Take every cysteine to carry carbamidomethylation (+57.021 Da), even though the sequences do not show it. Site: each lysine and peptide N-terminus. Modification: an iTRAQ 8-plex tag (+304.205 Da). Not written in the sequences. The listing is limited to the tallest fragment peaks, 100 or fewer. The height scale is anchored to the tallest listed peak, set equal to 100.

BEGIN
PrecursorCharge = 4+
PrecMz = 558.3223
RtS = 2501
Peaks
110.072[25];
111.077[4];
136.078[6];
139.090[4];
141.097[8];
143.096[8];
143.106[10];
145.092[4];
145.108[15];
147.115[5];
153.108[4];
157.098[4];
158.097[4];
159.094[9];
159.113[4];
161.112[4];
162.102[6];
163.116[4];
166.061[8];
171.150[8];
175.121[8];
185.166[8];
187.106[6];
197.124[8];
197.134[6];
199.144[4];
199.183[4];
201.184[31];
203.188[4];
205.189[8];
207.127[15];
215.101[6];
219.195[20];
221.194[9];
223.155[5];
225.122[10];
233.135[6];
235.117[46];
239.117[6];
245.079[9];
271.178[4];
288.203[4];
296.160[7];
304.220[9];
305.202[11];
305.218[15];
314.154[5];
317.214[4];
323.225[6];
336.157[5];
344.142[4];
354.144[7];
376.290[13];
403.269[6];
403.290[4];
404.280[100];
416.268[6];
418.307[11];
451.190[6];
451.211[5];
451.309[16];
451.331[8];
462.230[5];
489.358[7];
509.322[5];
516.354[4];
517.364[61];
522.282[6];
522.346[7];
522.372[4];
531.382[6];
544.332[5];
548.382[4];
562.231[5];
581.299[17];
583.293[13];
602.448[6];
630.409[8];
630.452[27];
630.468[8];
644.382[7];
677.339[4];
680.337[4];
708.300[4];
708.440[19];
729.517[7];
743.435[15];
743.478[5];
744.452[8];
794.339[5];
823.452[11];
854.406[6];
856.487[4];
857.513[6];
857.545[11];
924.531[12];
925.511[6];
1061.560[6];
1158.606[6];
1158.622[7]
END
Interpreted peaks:
522.346,y2
708.440,y3
823.452,y4
1061.560,y6
1158.622,y7
404.280,b1
517.364,b2
630.452,b3
729.517,b4
522.282,y6-H2O(2+)
376.290,a1
602.448,a3
344.142,int. VDE
451.190,int. PHTD
110.072,imm. H
159.094,imm. W
111.077,imm. H isotope
First choice: VLLVVDEPHTDWAK [almost certain]
Modifications: only the fixed ones | Molecular formula: C89[13C]14H164N24[15N]2O28 | Share of listed intensity explained: 33% | Cleavages seen: 9 of 13 | Source protein: Synapsin II (SYN2, A0ABI7WQI1) | Residues: 120-133 | Organism: Felis catus

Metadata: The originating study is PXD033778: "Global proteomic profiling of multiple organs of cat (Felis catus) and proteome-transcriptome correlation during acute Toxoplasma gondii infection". Taxon: Felis catus. Recorded for this sample: time: 7 days post-infection. The protease here was trypsin. Data acquired on TripleTOF 5600.